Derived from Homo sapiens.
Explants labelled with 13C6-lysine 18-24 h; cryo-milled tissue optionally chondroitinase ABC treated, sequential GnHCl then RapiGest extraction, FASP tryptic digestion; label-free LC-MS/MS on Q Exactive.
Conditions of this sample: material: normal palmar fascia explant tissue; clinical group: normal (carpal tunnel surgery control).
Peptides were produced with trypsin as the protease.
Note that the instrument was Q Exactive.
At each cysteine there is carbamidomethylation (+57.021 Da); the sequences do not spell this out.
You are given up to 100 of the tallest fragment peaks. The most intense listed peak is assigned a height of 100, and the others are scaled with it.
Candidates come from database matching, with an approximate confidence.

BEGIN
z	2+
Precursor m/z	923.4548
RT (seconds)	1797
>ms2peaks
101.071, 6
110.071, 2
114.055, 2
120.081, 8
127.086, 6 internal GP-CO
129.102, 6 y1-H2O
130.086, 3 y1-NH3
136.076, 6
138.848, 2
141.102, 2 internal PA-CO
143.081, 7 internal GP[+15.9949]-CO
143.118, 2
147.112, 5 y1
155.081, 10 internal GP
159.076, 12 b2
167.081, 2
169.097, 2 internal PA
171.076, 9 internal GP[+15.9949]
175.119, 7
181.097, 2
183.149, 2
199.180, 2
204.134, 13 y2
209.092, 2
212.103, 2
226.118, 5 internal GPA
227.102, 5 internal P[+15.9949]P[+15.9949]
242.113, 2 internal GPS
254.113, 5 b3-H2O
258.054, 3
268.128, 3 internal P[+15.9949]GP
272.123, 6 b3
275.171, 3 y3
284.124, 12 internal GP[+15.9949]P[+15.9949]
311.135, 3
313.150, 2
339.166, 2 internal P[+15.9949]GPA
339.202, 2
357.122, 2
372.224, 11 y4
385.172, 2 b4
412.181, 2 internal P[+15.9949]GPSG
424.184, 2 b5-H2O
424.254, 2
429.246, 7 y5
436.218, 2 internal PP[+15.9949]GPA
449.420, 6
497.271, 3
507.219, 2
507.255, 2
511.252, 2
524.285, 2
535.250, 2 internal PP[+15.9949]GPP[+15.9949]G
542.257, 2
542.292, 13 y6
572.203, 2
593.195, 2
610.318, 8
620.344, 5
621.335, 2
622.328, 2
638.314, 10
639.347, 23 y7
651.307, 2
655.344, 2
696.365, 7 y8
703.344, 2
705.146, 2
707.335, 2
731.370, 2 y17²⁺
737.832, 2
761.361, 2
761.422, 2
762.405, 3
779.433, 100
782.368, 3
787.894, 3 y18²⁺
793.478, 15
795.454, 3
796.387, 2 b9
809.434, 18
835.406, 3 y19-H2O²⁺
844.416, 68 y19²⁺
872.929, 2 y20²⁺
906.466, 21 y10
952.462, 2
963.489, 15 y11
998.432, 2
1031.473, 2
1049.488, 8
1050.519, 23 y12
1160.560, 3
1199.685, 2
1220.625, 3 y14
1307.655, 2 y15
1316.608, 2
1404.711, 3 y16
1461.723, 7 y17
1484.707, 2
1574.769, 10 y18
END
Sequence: TGP[+15.9949]P[+15.9949]GPSGISGPP[+15.9949]GPP[+15.9949]GPAGK (fair, 70%)
Neutral mass: 1844.895 Da